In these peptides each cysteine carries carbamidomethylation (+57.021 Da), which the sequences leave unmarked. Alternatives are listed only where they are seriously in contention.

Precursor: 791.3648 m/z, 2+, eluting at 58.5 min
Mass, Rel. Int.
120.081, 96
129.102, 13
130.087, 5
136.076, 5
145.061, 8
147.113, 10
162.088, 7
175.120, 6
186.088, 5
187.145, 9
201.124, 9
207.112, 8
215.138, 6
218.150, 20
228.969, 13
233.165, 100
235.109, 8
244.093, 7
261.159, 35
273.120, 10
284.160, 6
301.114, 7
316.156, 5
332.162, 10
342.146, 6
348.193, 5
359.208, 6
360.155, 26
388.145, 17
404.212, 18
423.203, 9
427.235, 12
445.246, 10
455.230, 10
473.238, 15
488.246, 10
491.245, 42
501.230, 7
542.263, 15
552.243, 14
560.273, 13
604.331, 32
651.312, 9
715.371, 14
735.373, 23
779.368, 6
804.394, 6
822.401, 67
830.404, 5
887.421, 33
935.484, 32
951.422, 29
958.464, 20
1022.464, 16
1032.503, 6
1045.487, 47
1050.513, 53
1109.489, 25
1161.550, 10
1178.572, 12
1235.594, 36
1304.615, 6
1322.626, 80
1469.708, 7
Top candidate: [-17.0265]-QFTISAGDQVETM[+15.9949]R
P(correct): 99%
Could also be: n/a
Monoisotopic mass: 1580.7141 Da
Share of listed intensity explained: 38%
Bonds covered: 9 of 13
Ion assignments: y1 at 175.120, y3 at 423.203, y4 at 552.243, y5 at 651.312, y6 at 779.368, y8 at 951.422, y9 at 1022.464, y10 at 1109.489, b3 at 360.155, b4 at 473.238, b5 at 560.273, y4-CH4SO at 488.246, y6-CH4SO at 715.371, y7-CH4SO at 830.404, y8-CH4SO at 887.421, y9-CH4SO at 958.464, y10-CH4SO at 1045.487, b3-H2O at 342.146, b4-H2O at 455.230, b5-H2O at 542.263, a3 at 332.162, a4 at 445.246, int AGD at 244.093, int GDQ at 301.114, immonium F at 120.081

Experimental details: Sample details: organism: Metallosphaera javensis; material: whole cells; treatment: none (host monoculture). enzyme=trypsin. The mass spectrometer used was Orbitrap Exploris 480, with HCD as the fragmentation method.